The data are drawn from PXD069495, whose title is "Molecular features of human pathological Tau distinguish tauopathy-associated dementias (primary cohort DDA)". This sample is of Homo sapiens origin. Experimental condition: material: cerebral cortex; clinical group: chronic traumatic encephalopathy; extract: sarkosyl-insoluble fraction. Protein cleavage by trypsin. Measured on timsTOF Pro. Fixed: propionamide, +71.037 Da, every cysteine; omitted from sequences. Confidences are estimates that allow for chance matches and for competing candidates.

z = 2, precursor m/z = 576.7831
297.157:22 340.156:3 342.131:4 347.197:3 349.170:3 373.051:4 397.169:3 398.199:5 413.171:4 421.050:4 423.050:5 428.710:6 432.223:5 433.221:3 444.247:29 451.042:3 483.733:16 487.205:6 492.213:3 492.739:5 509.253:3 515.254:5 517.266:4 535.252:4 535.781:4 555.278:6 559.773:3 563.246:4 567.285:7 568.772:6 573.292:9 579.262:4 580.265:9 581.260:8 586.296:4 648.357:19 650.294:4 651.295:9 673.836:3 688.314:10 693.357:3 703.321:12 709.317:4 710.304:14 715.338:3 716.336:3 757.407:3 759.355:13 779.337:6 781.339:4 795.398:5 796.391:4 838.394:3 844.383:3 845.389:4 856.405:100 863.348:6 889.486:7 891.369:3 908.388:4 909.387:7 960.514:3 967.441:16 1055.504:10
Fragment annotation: {"y3": 347.197, "y4": 444.247, "y5": 573.292, "y6": 688.314, "y7": 759.355, "y8": 856.405, "y8^2+": 428.710, "y9^2+": 492.739, "y10": 1055.504, "b3": 297.157, "b6": 580.265, "b7": 709.317, "y5-H2O": 555.278, "y8-H2O": 838.394, "y9-NH3": 967.441, "y9-H2O^2+": 483.733, "b6-NH3": 563.246, "internal DEP": 342.131, "internal PADE": 413.171, "internal PADEPA": 581.260}
Leading candidate: PAQPADEPAEK - very high, 99%
Intensity explained: 56%; Bonds covered: 8 of 10; Protein: Proteasome subunit alpha type-1 (PSMA1, P25786); Location: 246-256; Residues whose order the peaks leave open: A9-K11